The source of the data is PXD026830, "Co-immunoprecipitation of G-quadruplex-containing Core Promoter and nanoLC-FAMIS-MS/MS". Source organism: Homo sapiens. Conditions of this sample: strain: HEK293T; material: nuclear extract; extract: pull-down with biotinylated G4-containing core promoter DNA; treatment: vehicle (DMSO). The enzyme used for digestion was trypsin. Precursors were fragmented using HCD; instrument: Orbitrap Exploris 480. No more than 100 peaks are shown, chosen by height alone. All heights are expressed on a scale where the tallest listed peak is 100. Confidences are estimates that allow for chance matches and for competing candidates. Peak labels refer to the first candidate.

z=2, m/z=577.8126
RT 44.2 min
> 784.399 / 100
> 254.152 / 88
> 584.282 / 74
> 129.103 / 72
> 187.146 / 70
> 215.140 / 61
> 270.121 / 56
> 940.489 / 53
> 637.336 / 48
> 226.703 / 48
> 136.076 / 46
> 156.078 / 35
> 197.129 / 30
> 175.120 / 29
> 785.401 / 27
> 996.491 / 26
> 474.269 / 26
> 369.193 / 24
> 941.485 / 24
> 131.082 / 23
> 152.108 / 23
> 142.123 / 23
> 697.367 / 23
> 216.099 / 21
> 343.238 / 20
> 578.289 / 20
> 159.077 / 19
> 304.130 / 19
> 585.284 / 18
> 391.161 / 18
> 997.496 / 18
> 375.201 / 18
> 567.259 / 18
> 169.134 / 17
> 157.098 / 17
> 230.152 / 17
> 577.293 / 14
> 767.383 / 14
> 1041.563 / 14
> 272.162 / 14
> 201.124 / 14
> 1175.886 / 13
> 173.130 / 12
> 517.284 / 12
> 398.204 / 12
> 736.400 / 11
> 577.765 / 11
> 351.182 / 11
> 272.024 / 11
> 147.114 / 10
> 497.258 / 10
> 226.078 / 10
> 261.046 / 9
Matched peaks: 129.103 [internal-GV-CO], 131.082 [internal-TG-CO], 156.078 [y1], 157.098 [internal-GV], 159.077 [internal-TG], 173.130 [internal-SI-CO], 187.146 [a2], 197.129 [b2-H2O], 201.124 [internal-SI], 215.140 [b2], 216.099 [internal-SQ], 254.152 [b3-H2O], 270.121 [y2], 272.162 [b3], 351.182 [y3-H2O], 369.193 [y3], 567.259 [y5-NH3], 584.282 [y5], 585.284 [y5+i], 697.367 [y6], 784.399 [y7], 785.401 [y7+i], 940.489 [y9], 941.485 [y9+i]
Putative peptide: LTGVSISQVNH 99%
Elemental formula: C49H83N15O17
Explained intensity: 61%
Bond coverage: 8 of 10
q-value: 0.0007
Protein match: Flotillin-1 (FLOT1, O75955)
Taxon: Homo sapiens
Neutral mass: 1153.611 Da
Residues whose order the peaks leave open: L1-T2, S7-Q8